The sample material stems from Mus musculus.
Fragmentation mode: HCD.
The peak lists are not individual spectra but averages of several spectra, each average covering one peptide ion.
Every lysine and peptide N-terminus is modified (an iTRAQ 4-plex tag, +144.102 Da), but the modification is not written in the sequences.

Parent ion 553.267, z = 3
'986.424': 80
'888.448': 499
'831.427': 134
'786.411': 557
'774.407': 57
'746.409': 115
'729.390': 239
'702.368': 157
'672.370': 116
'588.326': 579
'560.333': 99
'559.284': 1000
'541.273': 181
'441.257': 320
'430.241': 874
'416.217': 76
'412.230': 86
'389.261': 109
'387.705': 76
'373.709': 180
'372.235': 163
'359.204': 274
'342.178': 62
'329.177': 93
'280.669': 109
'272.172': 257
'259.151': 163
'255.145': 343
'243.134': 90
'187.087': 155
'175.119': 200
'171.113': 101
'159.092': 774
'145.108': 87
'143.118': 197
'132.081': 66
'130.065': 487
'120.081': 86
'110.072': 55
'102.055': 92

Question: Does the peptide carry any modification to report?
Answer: Yes, list phosphorylation on S3.

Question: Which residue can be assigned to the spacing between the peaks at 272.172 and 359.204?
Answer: That is a gap of 87.032, so it matches serine (S) (residue mass 87.032).

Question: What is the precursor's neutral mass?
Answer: Take the m/z, subtract 1.00728, multiply what remains by 3, and you get 1656.779 Da.

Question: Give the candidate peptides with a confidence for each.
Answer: NLS[+79.9663]FWGGLEASPR
Certainty: 99%

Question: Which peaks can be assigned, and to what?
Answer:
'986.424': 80 [b7]
'888.448': 499 [b7-H3PO4]
'831.427': 134 [b6-H3PO4]
'786.411': 557 [y8]
'774.407': 57 [b5-H3PO4]
'746.409': 115 [unknown]
'729.390': 239 [y7]
'702.368': 157 [unknown]
'672.370': 116 [y6]
'588.326': 579 [b4-H3PO4]
'560.333': 99 [unknown]
'559.284': 1000 [y5]
'541.273': 181 [y5-H2O]
'441.257': 320 [b3-H3PO4]
'430.241': 874 [y4]
'416.217': 76 [unknown]
'412.230': 86 [y4-H2O]
'389.261': 109 [unknown]
'387.705': 76 [unknown]
'373.709': 180 [unknown]
'372.235': 163 [b2]
'359.204': 274 [y3]
'342.178': 62 [y3-NH3]
'329.177': 93 [unknown]
'280.669': 109 [unknown]
'272.172': 257 [y2]
'259.151': 163 [b1]
'255.145': 343 [y2-NH3]
'243.134': 90 [internal LE]
'187.087': 155 [unknown]
'175.119': 200 [y1]
'171.113': 101 [internal GL]
'159.092': 774 [immonium W]
'145.108': 87 [cleaved tag]
'143.118': 197 [internal GL-CO]
'132.081': 66 [unknown]
'130.065': 487 [unknown]
'120.081': 86 [immonium F]
'110.072': 55 [unknown]
'102.055': 92 [immonium E]

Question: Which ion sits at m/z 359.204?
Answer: At m/z 359.204: y3, corresponding to the last 3 residues (SPR), charge 1+.

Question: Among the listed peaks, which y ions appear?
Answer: y1, y2, y3, y4, y5, y6, y7 and y8.